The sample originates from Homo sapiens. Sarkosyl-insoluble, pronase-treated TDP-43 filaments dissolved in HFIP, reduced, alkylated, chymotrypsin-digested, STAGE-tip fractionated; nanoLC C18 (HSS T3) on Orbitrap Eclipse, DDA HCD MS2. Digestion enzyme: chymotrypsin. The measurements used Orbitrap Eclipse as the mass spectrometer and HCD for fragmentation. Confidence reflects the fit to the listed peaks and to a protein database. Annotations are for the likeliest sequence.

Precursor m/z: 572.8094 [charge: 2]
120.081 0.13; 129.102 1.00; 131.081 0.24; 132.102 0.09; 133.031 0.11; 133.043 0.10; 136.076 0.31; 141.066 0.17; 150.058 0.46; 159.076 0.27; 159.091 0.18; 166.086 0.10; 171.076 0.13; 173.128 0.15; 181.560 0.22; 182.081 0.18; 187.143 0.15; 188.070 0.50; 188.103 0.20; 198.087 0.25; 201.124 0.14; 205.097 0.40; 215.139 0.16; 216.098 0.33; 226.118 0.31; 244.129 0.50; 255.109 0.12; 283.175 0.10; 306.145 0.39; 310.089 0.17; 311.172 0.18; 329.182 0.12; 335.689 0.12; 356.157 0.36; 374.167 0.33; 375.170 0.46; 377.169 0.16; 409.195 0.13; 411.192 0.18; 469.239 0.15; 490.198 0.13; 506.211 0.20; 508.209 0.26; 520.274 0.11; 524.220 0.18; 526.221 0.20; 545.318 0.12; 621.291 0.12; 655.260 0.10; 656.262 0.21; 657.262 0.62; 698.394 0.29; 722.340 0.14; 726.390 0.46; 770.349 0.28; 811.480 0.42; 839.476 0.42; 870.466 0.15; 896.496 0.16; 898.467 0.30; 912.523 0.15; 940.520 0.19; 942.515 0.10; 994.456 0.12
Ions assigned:
b7 726.390
a8 811.480
b8 839.476
y1 205.097
y2 306.145
a7 698.394
b9 940.520
imm W 159.091
a9 912.523
y8 942.515
Sequences that fit:
#1 TTGRPNVITW	0.90
Modifications: none; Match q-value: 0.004; Taxon: Homo sapiens; Specificity: one end was not made by the enzyme; Residues whose order the peaks leave open: G3-V7